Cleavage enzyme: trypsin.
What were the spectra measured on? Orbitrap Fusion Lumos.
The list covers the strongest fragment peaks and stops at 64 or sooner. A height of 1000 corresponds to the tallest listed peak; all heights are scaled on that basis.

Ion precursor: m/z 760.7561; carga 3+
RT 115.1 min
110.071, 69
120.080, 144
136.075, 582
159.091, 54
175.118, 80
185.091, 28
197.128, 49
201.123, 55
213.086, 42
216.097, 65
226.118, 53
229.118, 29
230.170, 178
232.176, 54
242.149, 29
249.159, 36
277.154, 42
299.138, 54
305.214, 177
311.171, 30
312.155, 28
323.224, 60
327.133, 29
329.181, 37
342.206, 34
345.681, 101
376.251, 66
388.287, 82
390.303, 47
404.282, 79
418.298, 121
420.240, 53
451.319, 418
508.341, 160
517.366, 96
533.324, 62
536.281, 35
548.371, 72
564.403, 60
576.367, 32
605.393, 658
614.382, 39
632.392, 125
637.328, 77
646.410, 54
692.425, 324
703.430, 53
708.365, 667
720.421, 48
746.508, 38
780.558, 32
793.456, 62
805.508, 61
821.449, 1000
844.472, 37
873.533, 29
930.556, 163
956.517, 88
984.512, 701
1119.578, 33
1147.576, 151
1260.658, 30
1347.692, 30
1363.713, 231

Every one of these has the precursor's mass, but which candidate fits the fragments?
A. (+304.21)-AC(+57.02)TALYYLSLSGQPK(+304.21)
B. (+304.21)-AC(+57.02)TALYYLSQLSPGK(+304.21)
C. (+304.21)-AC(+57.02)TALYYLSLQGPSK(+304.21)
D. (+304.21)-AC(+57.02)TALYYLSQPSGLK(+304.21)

B, i.e. (+304.21)-AC(+57.02)TALYYLSQLSPGK(+304.21). Match counts for b and y ions: 11 for A, 14 for B, 11 for C and 12 for D.

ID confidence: confident
Fragment assignments: 136.075 (imm. Y) | 185.091 (internal SP) | 201.123 (internal LS) | 216.097 (internal SQ) | 242.149 (internal QL) | 249.159 (internal LY-CO) | 277.154 (internal LY) | 299.138 (internal YY-CO) | 305.214 (cleaved tag) | 311.171 (internal LSQ-H2O) | 327.133 (internal YY) | 329.181 (internal LSQ) | 376.251 (b(1)+) | 451.319 (y(1)+) | 508.341 (y(2)+) | 536.281 (b(2)+) | 605.393 (y(3)+) | 637.328 (b(3)+) | 692.425 (y(4)+) | 708.365 (b(4)+) | 793.456 (a(5)+) | 805.508 (y(5)+) | 821.449 (b(5)+) | 956.517 (a(6)+) | 984.512 (b(6)+) | 1119.578 (a(7)+) | 1147.576 (b(7)+) | 1260.658 (b(8)+) | 1347.692 (b(9)+)